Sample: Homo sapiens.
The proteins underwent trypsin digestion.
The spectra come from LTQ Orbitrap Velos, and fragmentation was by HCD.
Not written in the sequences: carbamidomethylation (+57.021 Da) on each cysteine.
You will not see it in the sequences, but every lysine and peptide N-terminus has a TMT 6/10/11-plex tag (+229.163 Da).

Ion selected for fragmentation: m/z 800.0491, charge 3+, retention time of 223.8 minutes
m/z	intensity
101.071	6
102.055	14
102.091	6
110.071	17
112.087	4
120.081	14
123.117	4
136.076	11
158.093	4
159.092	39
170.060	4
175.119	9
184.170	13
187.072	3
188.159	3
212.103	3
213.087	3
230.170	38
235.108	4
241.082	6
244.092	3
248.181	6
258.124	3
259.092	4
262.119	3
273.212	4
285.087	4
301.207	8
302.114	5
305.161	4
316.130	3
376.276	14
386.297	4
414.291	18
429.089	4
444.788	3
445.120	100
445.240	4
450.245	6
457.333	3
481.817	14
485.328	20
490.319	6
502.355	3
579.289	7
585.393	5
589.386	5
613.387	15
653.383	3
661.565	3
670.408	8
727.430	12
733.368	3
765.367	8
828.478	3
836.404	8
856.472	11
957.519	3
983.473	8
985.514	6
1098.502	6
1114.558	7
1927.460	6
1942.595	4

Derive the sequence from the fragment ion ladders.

With m/z 800.0491 and charge 3+, the precursor has a neutral mass of 2397.125 Da.

y-ion ladder, read starting at the C-terminus, from H2O plus a proton (19.018):
y1 175.119: +156.101 = R
y3 450.245: +275.126 = a gap that fits F + Q (order open)
y4 579.289: +129.044 = E
y5 765.367: +186.078 = W
y6 836.404: +71.037 = A
y7 983.473: +147.069 = F
y8 1098.502: +115.029 = D
Final y -> MH+: 1299.63 = unidentified residues

b ions: N-terminus first, starting mass one proton (1.007):
b1 301.207: +300.200 = A with the terminal +229.16
b2 414.291: +113.084 = L/I
b3 485.328: +71.037 = A
b4 613.387: +128.059 = Q
b5 670.408: +57.021 = G
b6 727.430: +57.022 = G
b7 856.472: +129.042 = E
b8 985.514: +129.042 = E
b9 1114.558: +129.044 = E

Between the cleavages of b 1114.558 and y 1098.502, by the precursor mass: 186.08 = W

So far the sequence reads ALAQGGEEEWDFAWE<275.126>R, with masses in place of the unread parts. Mass does not tell L from I, so L stands for either.

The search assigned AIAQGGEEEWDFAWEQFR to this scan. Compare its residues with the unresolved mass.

The gap of 275.126 is QF, calculated 275.127.
Its calculated mass is 2397.123 Da, and the precursor gives 2397.125.

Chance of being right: 99%
Labelled peaks: 159.092: immonium W, 230.170: whole tag, 485.328: b_3, 414.291: b_2, 613.387: b_4, 102.055: immonium E, 120.081: immonium F, 727.430: b_6, 856.472: b_7, 175.119: y_1, 983.473: y_7, 836.404: y_6, 670.408: b_5, 765.367: y_5, 301.207: b_1, 1114.558: b_9, 579.289: y_4, 101.071: immonium Q, 985.514: b_8, 450.245: y_3, 1098.502: y_8, 585.393: a_4, 158.093: y_1-NH3, 386.297: a_2, 112.087: immonium R-NH3, 305.161: y_2-NH3, 273.212: a_1, 828.478: a_7, 957.519: a_8, 244.092: GGE internal, 457.333: a_3, 653.383: b_5-NH3